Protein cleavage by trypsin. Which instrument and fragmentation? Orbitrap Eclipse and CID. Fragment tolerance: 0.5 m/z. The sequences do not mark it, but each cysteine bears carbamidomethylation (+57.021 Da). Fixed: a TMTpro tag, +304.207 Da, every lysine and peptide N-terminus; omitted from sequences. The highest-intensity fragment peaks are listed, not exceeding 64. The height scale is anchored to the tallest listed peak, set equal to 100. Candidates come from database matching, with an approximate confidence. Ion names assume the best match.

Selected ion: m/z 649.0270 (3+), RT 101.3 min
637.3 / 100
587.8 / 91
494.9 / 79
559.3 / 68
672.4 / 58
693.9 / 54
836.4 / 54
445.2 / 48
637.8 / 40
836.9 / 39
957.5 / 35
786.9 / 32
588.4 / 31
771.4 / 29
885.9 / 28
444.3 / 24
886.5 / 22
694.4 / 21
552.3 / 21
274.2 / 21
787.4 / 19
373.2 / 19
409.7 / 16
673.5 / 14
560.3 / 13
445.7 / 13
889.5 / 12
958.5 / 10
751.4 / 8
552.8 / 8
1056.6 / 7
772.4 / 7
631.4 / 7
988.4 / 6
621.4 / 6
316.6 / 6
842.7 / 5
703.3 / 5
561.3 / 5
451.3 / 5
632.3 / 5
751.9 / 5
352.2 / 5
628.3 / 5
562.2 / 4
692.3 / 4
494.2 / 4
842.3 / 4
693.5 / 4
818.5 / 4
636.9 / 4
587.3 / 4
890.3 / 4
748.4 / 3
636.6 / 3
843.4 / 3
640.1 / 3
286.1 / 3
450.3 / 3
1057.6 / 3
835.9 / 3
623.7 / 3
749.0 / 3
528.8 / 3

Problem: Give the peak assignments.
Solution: {"y2": 274.2, "y3": 373.2, "b5^2": 409.7, "y4": 444.3, "b6^2": 445.2, "b7^2": 494.9, "y10^2": 528.8, "b8^2": 552.3, "y5": 559.3, "y5 isotope": 560.3, "b9^2": 587.8, "b10-18^2": 628.3, "b10^2": 637.3, "y6": 672.4, "y6 isotope": 673.5, "b11^2": 693.9, "b12^2": 751.4, "y7": 771.4, "y7 isotope": 772.4, "b13^2": 786.9, "b5": 818.5, "b14^2": 836.4, "b15^2": 885.9, "b6": 889.5, "b6 isotope": 890.3, "y9": 957.5, "y9 isotope": 958.5, "b7": 988.4, "y10": 1056.6, "y10 isotope": 1057.6}

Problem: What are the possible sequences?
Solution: QQAADAVDAVLDAVVR
Confidence in the match: very high
Other possibilities: -

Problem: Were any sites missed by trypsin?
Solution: It has none.

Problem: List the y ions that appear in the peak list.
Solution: y2, y3, y4, y5, y6, y7, y9 and y10.

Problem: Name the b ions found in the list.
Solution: b5, b6, b7, b8, b9, b10, b11, b12, b13, b14 and b15.